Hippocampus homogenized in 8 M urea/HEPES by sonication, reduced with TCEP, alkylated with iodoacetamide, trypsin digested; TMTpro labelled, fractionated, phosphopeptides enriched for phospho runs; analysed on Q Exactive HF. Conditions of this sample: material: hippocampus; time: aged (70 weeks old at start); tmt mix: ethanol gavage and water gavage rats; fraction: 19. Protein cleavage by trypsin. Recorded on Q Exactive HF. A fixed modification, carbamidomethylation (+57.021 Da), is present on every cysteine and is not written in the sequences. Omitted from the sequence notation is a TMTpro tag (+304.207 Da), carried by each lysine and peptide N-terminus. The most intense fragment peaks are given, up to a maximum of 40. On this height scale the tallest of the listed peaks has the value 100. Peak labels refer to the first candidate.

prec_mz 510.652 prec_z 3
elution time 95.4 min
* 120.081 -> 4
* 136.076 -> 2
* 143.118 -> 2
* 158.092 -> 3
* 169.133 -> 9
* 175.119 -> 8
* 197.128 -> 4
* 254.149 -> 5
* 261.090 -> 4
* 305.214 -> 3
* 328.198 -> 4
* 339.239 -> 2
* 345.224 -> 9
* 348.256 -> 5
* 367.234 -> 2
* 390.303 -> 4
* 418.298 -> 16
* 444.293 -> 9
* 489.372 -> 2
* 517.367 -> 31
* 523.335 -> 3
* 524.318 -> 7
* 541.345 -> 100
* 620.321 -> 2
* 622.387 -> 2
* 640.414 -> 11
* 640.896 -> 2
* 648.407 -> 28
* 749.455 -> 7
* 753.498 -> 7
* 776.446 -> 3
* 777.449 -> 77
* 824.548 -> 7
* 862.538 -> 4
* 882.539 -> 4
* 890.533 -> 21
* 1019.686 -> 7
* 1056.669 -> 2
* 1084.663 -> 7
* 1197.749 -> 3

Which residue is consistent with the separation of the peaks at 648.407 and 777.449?
Observed difference: 129.042. Matching residue: glutamate (E). Residue mass: 129.043.

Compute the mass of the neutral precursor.
First m/z − 1.00728, then × 3: 1528.934 Da.

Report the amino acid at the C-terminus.
Residue: arginine (R).

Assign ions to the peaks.
175.12 -> y1 +R, 345.22 -> y3 +GL, 444.29 -> y4 +V, 541.35 -> y5 +P, 640.41 -> y6 +V, 753.50 -> y7 +L, 882.54 -> y8 +E, 418.30 -> b1 +L, 517.37 -> b2 +V, 648.41 -> b3 +M, 777.45 -> b4 +E, 890.53 -> b5 +L, 158.09 -> y1-NH3, 328.20 -> y3-NH3, 524.32 -> y5-NH3, 390.30 -> a1, 489.37 -> a2, 749.46 -> a4, 862.54 -> a5, 169.13 -> internal VP-CO, 197.13 -> internal VP, 254.15 -> internal PVG, 261.09 -> internal ME, 367.23 -> internal PVGL, 305.21 -> whole tag

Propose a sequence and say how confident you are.
LVMELVPVGLR
Reliability: 99%

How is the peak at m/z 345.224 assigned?
The signal at m/z 345.224 corresponds to y3, namely the last 3 residues (GLR), charge 1+.